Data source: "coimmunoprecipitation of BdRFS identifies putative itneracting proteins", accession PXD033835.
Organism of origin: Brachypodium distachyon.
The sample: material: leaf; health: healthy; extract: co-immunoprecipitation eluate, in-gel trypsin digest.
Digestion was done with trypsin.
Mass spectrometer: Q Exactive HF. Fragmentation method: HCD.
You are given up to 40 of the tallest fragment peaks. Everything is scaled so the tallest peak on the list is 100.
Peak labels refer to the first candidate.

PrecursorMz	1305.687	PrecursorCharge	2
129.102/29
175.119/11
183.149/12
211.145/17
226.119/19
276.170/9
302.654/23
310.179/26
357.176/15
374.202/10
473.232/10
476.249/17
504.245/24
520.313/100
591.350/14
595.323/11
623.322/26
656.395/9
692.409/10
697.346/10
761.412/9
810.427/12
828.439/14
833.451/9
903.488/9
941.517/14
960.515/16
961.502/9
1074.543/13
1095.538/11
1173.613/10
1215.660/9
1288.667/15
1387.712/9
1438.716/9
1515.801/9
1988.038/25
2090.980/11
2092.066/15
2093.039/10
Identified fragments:
ion	m/z
y2	310.18
y4	520.31
y5	591.35
y6	692.41
y8	903.49
y9	960.52
y10	1074.54
y11	1173.61
y12	1288.67
y13	1387.71
y14	1515.80
y18	1988.04
b2	276.17
b4	476.25
b5	623.32
b7	833.45
b9	1095.54
y1-18	129.10
a5	595.32
int(PI-28)	183.15
int(PI)	211.15
Assignment: FKAEFPIFDKVDVNGPNTAPIYK [very strong]
PTMs: none; Backbone bonds with an ion: 15 of 22; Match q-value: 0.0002; Taxon: Brachypodium distachyon; Measured neutral mass: 2609.359 Da; Residues whose order the peaks leave open: F1-K2, A3-E4, P6-I7, F8-D9, P16-N17, P20-I21, Y22-K23